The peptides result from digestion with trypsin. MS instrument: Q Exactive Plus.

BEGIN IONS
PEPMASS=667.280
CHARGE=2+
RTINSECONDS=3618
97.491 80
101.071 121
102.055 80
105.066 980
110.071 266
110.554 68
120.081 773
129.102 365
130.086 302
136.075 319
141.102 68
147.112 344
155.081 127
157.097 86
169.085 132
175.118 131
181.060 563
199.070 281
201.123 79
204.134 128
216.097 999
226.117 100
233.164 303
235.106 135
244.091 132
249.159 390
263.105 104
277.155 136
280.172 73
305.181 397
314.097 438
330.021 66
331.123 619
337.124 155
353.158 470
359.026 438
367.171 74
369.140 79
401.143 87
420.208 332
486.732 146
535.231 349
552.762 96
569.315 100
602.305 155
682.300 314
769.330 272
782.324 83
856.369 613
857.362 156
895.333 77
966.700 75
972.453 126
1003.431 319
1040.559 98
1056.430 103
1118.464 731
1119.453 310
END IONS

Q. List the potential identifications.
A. SQDFSSFDDTGK (secure)

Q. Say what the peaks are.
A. 101.071: imm Q, 120.081: imm F, 129.102: y1-H2O, 130.086: y1-NH3, 147.112: y1, 199.070: b2-NH3, 204.134: y2, 216.097: b2, 235.106: FS internal, 244.091: QD internal, 305.181: y3, 314.097: b3-NH3, 331.123: b3, 420.208: y4, 535.231: y5, 682.300: y6, 769.330: y7, 856.369: y8, 1003.431: y9, 1118.464: y10

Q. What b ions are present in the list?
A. b2 and b3.